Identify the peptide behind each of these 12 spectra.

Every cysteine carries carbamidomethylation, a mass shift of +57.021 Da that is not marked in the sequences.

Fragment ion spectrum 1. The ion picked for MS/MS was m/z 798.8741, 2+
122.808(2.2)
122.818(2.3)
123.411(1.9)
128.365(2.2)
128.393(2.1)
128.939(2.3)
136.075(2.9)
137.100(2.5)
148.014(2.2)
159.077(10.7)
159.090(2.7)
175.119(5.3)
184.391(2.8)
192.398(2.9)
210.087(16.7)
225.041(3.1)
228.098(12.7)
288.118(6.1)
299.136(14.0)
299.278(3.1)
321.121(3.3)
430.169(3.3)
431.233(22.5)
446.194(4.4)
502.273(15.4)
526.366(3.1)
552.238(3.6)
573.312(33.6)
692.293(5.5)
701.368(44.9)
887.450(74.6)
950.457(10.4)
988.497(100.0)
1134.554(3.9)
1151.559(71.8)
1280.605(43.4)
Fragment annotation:
175.119 y1+ +R
431.233 y5+
502.273 y6+ +A
573.312 y7+ +A
701.368 y8+ +Q
887.450 y9+ +W
988.497 y10+ +T
1151.559 y11+ +Y
1280.605 y12+ +E
159.077 b2+ +GT
228.098 b3-H2O+
299.136 b4-H2O+
692.293 b7-H2O+
288.118 internal-SAE
136.075 imm Y
159.090 imm W
Sequence: GTSAEYTWQAAGGAAR
P(correct): 0.99
Monoisotopic mass: 1595.7328 Da; Cleavages seen: 10 of 15; Species: Trichoplusia ni

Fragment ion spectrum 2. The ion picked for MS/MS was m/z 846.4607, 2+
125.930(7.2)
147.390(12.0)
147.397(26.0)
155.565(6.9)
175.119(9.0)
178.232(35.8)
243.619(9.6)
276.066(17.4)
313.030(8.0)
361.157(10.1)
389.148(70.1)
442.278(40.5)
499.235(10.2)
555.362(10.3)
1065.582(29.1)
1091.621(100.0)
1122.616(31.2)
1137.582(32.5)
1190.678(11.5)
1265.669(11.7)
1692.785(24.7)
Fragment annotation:
1091.621 y10+
1190.678 y11+ +V
276.066 b2+ +CD
389.148 b3+ +I
361.157 a3+
Sequence: CDILVPAAVEQVIHK
P(correct): 0.90
Monoisotopic mass: 1690.9076 Da; Cleavages seen: 4 of 14; Species: Trichoplusia ni

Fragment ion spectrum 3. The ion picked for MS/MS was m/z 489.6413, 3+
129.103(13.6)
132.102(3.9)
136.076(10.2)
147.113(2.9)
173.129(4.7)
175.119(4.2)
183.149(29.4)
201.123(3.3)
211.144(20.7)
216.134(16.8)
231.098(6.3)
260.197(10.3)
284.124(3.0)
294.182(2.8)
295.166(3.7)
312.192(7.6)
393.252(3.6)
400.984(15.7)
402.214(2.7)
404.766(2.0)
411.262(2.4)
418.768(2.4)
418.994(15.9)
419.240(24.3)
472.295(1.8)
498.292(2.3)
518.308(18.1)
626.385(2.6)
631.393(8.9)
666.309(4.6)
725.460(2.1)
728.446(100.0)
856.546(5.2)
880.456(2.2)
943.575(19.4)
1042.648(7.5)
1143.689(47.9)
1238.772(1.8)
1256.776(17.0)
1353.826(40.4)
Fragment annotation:
175.119 y1+ +R
419.240 y3+ +PF
518.308 y4+ +V
631.393 y5+ +I
728.446 y6+ +P
856.546 y7+ +K
943.575 y8+ +S
472.295 y8++
1042.648 y9+ +V
1143.689 y10+ +T
1256.776 y11+ +I
1353.826 y12+ +P
211.144 b2+ +IP
418.768 b8++
402.214 y3-NH3+
1238.772 y11-H2O+
183.149 a2+
173.129 internal-TV-CO
201.123 internal-TV
216.134 internal-SK
294.182 internal-PIT-H2O
312.192 internal-PIT
411.262 internal-PITV
498.292 internal-PITVS
626.385 internal-PITVSK
Sequence: IPITVSKPIVPFR
P(correct): 0.99
Monoisotopic mass: 1465.9021 Da; Cleavages seen: 11 of 12; Species: Trichoplusia ni

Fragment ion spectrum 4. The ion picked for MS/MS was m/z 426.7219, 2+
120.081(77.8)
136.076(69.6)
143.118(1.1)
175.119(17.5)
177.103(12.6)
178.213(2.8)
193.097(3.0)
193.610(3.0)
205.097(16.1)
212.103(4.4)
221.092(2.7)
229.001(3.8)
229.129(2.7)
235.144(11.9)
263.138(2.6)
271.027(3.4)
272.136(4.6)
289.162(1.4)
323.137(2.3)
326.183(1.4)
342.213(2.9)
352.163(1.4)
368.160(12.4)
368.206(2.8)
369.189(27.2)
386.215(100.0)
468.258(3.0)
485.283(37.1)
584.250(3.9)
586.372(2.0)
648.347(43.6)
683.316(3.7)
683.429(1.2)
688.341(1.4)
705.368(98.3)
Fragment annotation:
175.119 y1+ +R
289.162 y2+ +N
386.215 y3+ +P
485.283 y4+ +V
648.347 y5+ +Y
705.368 y6+ +G
205.097 b2+ +FG
368.160 b3+ +Y
272.136 y2-NH3+
368.206 y3-H2O+
369.189 y3-NH3+
468.258 y4-NH3+
688.341 y6-NH3+
177.103 a2+
193.097 internal-GY-CO
212.103 internal-PN
221.092 internal-GY
235.144 internal-YV-CO
263.138 internal-YV
120.081 imm F
136.076 imm Y
Sequence: FGYVPNR
P(correct): 0.99
Monoisotopic mass: 851.4290 Da; Cleavages seen: 6 of 6; Species: Trichoplusia ni

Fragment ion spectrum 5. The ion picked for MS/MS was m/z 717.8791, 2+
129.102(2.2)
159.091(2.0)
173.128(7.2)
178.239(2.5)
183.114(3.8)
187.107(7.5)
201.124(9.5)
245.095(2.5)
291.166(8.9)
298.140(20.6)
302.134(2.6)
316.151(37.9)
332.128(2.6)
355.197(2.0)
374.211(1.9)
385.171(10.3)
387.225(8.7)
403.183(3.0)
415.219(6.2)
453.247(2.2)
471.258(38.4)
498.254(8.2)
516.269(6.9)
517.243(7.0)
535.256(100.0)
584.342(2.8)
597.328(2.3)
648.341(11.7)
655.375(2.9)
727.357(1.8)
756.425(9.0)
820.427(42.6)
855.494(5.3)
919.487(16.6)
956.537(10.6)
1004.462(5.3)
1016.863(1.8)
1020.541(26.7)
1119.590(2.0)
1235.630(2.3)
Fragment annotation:
291.166 y3+ +SGK
535.256 y5+ +PM[Oxidation]
648.341 y6+ +I
820.427 y8+ +TA
919.487 y9+ +V
1020.541 y10+ +T
201.124 b2+ +LS
316.151 b3+ +D
415.219 b4+ +V
516.269 b5+ +T
129.102 y1-H2O+
187.107 y2-NH3+
471.258 y5-CH4SO+
517.243 y5-H2O+
584.342 y6-CH4SO+
655.375 y7-CH4SO+
756.425 y8-CH4SO+
855.494 y9-CH4SO+
956.537 y10-CH4SO+
183.114 b2-H2O+
298.140 b3-H2O+
498.254 b5-H2O+
597.328 b6-H2O+
173.128 a2+
387.225 a4+
245.095 internal-PM[Oxidation]
302.134 internal-SDV
332.128 internal-PM[Oxidation]S
403.183 internal-SDVT
Sequence: LSDVTVTAIPM[Oxidation]SGK
P(correct): 0.99
Monoisotopic mass: 1433.7436 Da; Cleavages seen: 8 of 13

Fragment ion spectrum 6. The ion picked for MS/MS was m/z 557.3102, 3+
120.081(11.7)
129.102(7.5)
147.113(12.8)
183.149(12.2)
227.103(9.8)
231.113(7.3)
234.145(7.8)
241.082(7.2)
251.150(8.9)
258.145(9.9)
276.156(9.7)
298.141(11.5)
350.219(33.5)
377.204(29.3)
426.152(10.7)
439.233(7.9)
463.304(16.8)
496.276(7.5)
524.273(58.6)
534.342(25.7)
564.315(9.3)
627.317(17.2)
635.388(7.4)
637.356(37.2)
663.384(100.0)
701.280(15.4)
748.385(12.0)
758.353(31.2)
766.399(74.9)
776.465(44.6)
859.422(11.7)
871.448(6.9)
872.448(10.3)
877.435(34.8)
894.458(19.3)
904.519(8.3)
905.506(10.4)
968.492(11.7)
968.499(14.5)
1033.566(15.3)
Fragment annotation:
147.113 y1+ +K
276.156 y2+ +E
377.204 y3+ +T
524.273 y4+ +F
637.356 y5+ +I
766.399 y6+ +E
894.458 y7+ +Q
350.219 b3+ +VLH
463.304 b4+ +I
534.342 b5+ +A
663.384 b6+ +E
776.465 b7+ +L
904.519 b8+ +Q
1033.566 b9+ +E
129.102 y1-H2O+
258.145 y2-H2O+
748.385 y6-H2O+
877.435 y7-NH3+
635.388 a6+
251.150 internal-LH
120.081 imm F
Sequence: VLHIAELQEIFTEK
P(correct): 0.99
Monoisotopic mass: 1668.9087 Da; Cleavages seen: 11 of 13

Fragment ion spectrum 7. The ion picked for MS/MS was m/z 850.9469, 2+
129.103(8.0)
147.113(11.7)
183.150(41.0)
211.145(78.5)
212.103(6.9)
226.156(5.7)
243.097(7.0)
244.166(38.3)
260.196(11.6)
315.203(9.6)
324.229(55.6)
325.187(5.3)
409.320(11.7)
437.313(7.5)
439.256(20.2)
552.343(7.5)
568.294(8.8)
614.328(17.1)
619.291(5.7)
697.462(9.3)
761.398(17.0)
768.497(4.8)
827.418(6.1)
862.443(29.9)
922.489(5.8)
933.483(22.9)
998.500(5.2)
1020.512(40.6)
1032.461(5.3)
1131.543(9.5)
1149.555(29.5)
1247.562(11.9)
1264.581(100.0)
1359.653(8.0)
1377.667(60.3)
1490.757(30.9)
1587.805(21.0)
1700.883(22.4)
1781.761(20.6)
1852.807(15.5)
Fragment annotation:
147.113 y1+ +K
244.166 y2+ +P
315.203 y3+ +A
614.328 y6+ +GNQ
761.398 y7+ +F
862.443 y8+ +T
933.483 y9+ +A
1020.512 y10+ +S
1149.555 y11+ +E
1264.581 y12+ +D
1377.667 y13+ +I
1490.757 y14+ +L
1587.805 y15+ +P
211.145 b2+ +LP
324.229 b3+ +L
437.313 b4+ +I
552.343 b5+ +D
129.103 y1-H2O+
226.156 y2-H2O+
1131.543 y11-H2O+
1247.562 y12-NH3+
1359.653 y13-H2O+
922.489 b9-H2O+
183.150 a2+
409.320 a4+
1700.883 prec+
439.256 internal-PLID
Sequence: LPLIDESATFGNQAPK
P(correct): 0.99
Monoisotopic mass: 1699.8781 Da; Cleavages seen: 13 of 15; Species: Trichoplusia ni

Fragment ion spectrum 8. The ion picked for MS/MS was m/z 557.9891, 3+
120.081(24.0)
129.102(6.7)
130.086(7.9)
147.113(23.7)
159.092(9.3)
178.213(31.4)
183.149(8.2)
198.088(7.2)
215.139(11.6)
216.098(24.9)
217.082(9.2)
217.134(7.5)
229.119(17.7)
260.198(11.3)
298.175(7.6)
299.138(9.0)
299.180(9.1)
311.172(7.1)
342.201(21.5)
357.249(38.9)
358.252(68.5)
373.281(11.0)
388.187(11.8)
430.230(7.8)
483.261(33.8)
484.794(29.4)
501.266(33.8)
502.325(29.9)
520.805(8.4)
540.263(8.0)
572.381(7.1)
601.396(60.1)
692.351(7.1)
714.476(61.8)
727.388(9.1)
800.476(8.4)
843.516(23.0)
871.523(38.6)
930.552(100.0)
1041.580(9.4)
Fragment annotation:
147.113 y1+ +K
260.198 y2+ +L
373.281 y3+ +I
502.325 y4+ +E
601.396 y5+ +V
714.476 y6+ +L
843.516 y7+ +E
930.552 y8+ +S
215.139 b2+ +IT
430.230 b4+ +NT
501.266 b5+ +A
129.102 y1-H2O+
130.086 y1-NH3+
1041.580 y9-NH3+
520.805 y9-H2O++
311.172 b3-H2O+
483.261 b5-H2O+
198.088 internal-TN-H2O
216.098 internal-TN
217.082 internal-SE
229.119 internal-VE
342.201 internal-ELV
Sequence: ITNTALQSELVEILK
P(correct): 0.99
Monoisotopic mass: 1670.9455 Da; Cleavages seen: 11 of 14

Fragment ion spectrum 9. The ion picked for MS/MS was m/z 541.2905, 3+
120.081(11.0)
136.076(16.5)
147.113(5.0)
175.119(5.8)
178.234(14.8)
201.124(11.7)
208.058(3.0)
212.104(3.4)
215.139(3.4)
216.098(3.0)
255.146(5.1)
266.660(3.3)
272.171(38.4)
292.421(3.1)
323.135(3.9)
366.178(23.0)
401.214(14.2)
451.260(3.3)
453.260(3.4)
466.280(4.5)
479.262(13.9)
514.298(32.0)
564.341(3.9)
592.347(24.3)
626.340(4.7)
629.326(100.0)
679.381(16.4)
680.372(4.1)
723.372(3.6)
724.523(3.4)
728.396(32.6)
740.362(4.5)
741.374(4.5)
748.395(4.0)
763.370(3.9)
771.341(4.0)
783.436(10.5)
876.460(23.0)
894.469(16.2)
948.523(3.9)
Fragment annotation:
175.119 y1+ +R
272.171 y2+ +P
401.214 y3+ +E
514.298 y4+ +I
629.326 y5+ +D
728.396 y6+ +V
366.178 b3+ +LDH
479.262 b4+ +I
592.347 b5+ +L
679.381 b6+ +S
894.469 b8+ +SQ
255.146 y2-NH3+
748.395 b7-H2O+
876.460 b8-H2O+
201.124 a2+
216.098 internal-SQ
Sequence: LDHILSSQVDIEPR
P(correct): 0.99
Monoisotopic mass: 1620.8471 Da; Cleavages seen: 10 of 13; Species: Trichoplusia ni

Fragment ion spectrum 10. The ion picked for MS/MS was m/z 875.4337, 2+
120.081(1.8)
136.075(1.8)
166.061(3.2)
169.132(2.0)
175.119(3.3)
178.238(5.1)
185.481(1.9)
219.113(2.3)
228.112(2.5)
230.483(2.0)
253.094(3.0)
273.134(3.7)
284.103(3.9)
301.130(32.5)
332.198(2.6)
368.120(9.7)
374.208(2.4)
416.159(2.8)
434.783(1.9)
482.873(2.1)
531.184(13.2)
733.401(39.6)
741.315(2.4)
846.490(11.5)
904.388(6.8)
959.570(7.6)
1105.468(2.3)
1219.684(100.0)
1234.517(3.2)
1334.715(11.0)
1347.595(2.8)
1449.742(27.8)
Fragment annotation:
175.119 y1+ +R
733.401 y6+
846.490 y7+ +I
959.570 y8+ +L
1219.684 y10+ +PY
1334.715 y11+ +D
1449.742 y12+ +D
301.130 b2+ +YH
416.159 b3+ +D
531.184 b4+ +D
904.388 b7+ +PYL
273.134 a2+
253.094 internal-HD
368.120 internal-HDD
374.208 internal-PYL
120.081 imm F
136.075 imm Y
Sequence: YHDDPYLIPLSNFR
P(correct): 0.99
Monoisotopic mass: 1748.8522 Da; Cleavages seen: 7 of 13

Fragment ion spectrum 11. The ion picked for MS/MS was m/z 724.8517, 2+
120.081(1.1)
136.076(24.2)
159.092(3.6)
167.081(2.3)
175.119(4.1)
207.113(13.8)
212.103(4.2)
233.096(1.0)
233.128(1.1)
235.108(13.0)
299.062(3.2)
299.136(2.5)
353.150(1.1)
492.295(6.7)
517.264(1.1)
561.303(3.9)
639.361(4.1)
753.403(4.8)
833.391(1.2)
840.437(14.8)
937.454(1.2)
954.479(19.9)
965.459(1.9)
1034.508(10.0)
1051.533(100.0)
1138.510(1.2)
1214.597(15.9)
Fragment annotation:
175.119 y1+ +R
492.295 y4+ +GFI
639.361 y5+ +F
753.403 y6+ +N
840.437 y7+ +S
954.479 y8+ +N
1051.533 y9+ +P
1214.597 y10+ +Y
235.108 b2+ +AY
937.454 y8-NH3+
1034.508 y9-NH3+
517.264 y9-H2O++
207.113 a2+
212.103 internal-PN
299.136 internal-PNS
120.081 imm F
136.076 imm Y
Sequence: AYYPNSNFGFIR
P(correct): 0.99
Monoisotopic mass: 1447.6884 Da; Cleavages seen: 8 of 11; Species: Trichoplusia ni

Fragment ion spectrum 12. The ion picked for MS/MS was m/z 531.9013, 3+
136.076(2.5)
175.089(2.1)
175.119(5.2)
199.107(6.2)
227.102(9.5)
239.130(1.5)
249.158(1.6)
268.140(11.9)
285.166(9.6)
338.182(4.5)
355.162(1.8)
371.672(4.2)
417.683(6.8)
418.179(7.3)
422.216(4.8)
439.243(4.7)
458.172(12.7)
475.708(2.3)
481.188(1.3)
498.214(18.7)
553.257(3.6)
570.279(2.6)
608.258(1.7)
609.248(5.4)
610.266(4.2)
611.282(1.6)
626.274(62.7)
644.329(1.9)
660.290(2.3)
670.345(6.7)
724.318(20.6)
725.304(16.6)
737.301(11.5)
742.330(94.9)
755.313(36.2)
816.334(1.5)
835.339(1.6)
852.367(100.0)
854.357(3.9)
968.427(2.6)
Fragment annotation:
175.119 y1+ +R
338.182 y2+ +Y
498.214 y3+ +C
626.274 y4+ +Q
755.313 y5+ +E
852.367 y6+ +P
285.166 b2+ +QR
439.243 b4+ +PG
570.279 b5+ +M
742.330 b7+ +GD
371.672 b7++
968.427 b9+ +PE
481.188 y3-NH3+
608.258 y4-H2O+
609.248 y4-NH3+
737.301 y5-H2O+
835.339 y6-NH3+
417.683 y6-H2O++
418.179 y6-NH3++
268.140 b2-NH3+
422.216 b4-NH3+
553.257 b5-NH3+
724.318 b7-H2O+
725.304 b7-NH3+
475.708 b9-H2O++
199.107 internal-PE-CO
227.102 internal-PE
355.162 internal-PEQ
458.172 internal-PGMGD
136.076 imm Y
Sequence: QRPGMGDPEQCYR
P(correct): 0.99
Monoisotopic mass: 1592.6824 Da; Cleavages seen: 9 of 12

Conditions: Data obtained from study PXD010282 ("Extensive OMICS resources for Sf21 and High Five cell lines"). Organisms in this study: Spodoptera frugiperda and Trichoplusia ni. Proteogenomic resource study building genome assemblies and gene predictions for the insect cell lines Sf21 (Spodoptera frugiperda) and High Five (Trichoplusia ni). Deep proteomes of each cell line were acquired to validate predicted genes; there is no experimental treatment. The proteins had been digested by trypsin. Processing: isotope clusters collapsed and converted to charge 1; other peaks left as measured.